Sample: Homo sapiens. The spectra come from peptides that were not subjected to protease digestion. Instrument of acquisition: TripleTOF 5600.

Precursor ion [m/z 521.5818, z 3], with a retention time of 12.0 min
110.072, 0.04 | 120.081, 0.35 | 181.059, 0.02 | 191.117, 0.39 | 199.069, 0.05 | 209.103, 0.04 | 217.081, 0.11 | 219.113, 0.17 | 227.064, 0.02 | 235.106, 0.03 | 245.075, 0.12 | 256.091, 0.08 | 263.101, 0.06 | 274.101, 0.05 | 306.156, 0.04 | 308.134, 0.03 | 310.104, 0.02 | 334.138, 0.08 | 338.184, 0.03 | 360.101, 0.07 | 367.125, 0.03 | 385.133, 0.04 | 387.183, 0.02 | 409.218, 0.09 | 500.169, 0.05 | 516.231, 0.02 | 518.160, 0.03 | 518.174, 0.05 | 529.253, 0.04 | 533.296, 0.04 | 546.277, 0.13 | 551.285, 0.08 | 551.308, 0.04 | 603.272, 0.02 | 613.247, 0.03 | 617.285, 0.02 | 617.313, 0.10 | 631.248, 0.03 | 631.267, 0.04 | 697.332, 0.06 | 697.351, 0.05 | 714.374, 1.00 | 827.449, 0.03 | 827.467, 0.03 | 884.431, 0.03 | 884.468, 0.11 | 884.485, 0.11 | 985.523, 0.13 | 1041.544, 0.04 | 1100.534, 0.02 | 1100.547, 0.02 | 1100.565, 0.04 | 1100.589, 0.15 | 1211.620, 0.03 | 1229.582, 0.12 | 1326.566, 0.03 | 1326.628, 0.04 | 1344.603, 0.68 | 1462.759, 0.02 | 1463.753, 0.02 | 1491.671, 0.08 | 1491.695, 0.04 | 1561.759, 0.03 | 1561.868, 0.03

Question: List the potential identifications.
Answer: AFDEDTGLPAHARY
Confidence: near certain

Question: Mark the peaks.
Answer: 338.18 -> y2 | 409.22 -> y3 | 546.28 -> y4 | 617.31 -> y5 | 714.37 -> y6 | 827.45 -> y7 | 884.47 -> y8 | 985.52 -> y9 | 1100.55 -> y10 | 1229.58 -> y11 | 1344.60 -> y12 | 1491.70 -> y13 | 219.11 -> b2 | 334.14 -> b3 | 529.25 -> y4-NH3 | 697.35 -> y6-NH3 | 1326.63 -> y12-H2O | 191.12 -> a2 | 199.07 -> int(DT-H2O) | 209.10 -> int(AH) | 217.08 -> int(DT) | 227.06 -> int(DE-H2O) | 235.11 -> int(FD-CO) | 245.08 -> int(DE) | 256.09 -> int(DTG-H2O) | 263.10 -> int(FD) | 274.10 -> int(DTG) | 306.16 -> int(PAH) | 360.10 -> int(DED) | 387.18 -> int(DTGL) | 533.30 -> int(PAHAR) | 110.07 -> imm(H) | 120.08 -> imm(F)